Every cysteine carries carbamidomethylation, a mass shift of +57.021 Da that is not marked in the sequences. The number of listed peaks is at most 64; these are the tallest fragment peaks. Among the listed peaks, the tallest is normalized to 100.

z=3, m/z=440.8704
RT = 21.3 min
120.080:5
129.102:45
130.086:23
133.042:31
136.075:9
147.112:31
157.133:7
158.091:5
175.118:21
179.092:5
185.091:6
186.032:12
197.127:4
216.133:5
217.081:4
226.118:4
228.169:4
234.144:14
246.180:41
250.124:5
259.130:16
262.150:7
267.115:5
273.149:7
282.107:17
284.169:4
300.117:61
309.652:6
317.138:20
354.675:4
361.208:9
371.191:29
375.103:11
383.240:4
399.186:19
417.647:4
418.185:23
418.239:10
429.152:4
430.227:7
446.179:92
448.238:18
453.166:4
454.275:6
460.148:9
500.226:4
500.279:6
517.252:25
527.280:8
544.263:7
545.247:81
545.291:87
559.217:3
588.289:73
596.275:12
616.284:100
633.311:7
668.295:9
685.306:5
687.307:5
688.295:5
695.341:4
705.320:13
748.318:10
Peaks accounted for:
ion	m/z
y1+	147.112
y2+	246.180
y3+	361.208
y4+	448.238
y5+	545.291
y5++	273.149
y6+	705.320
b2+	317.138
b3+	446.179
b4+	545.247
b5+	616.284
y1-H2O+	129.102
y1-NH3+	130.086
y2-H2O+	228.169
y4-H2O+	430.227
y5-H2O+	527.280
y6-H2O+	687.307
y6-NH3+	688.295
b3-NH3+	429.152
a3+	418.185
a4+	517.252
a5+	588.289
internal-PS	185.091
internal-PSD-H2O	282.107
internal-PSD	300.117
internal-PSDV	399.186
internal-CPSD	460.148
C(cam) immonium	133.042
Candidates, best first:
- RCEVACPSDVK (very strong, 99%)
Modified residues: only the fixed ones
Formula: C52H89N17O19S2
Calculated monoisotopic mass: 1319.5962 Da
Precursor mass error: -5.2 ppm

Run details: Proteolysis was carried out with trypsin. The fragmentation method was HCD, and the measurements were made on Orbitrap Fusion Lumos.